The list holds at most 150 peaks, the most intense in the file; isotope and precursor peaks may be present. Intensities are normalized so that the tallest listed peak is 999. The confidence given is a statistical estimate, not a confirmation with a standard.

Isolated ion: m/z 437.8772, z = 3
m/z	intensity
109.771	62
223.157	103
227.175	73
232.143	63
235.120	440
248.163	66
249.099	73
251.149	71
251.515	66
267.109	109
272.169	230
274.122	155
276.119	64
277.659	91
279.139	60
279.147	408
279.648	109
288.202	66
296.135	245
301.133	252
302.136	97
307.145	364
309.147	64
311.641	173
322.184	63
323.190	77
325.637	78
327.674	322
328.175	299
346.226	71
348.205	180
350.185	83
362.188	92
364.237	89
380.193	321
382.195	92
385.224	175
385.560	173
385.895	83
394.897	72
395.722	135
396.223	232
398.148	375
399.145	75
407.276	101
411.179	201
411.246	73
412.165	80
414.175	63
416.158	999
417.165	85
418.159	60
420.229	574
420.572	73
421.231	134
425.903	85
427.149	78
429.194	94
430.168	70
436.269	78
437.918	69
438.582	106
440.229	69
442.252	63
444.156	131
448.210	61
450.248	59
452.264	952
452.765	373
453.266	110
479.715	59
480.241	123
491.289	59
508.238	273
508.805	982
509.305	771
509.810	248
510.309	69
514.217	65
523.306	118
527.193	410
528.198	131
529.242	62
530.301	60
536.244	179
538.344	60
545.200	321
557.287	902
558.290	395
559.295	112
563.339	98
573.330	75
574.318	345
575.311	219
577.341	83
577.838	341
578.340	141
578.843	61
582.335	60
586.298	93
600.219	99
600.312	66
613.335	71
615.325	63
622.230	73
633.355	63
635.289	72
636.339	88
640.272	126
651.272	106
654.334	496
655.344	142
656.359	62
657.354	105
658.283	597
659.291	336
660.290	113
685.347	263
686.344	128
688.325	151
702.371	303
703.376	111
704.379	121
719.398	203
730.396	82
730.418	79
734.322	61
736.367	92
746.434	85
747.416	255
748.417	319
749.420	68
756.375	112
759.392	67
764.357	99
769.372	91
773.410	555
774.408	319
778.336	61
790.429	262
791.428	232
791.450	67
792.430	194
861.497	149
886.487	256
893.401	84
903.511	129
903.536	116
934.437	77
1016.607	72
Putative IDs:
  LEHYDPHIC(+57.02)K [secure]
Modifications: carbamidomethylation on C9 | Mass error: +1.5 ppm | Explained intensity: 28% | Cleavages seen: 6 of 9 | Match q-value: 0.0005
Fragment ions: 279.147 y4²⁺, 279.648 y4²⁺ M+1, 307.145 y2, 327.674 y5²⁺, 348.205 PHI internal, 380.193 b3, 411.179 HIC(+57.02) internal, 416.158 HYD internal, 417.165 HYD internal M+1, 420.229 y3, 421.231 y3 M+1, 508.238 PHIC(+57.02) internal, 545.200 EHYD internal, 557.287 y4, 558.290 y4 M+1, 559.295 y4 M+2, 640.272 b5-H2O, 654.334 y5, 658.283 b5, 659.291 b5 M+1, 660.290 b5 M+2, 769.372 y6
Probable co-eluting peptide: SAHLIAQYRPR (3+), giving 296.135 b3, 719.398 y5, 790.429 y6, 1016.607 y8

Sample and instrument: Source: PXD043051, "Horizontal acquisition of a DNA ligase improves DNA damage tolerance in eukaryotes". This one is from Adineta vaga. Recorded for this sample: material: whole animal soluble protein extract. The digest was prepared with trypsin. Spectra from timsTOF Pro.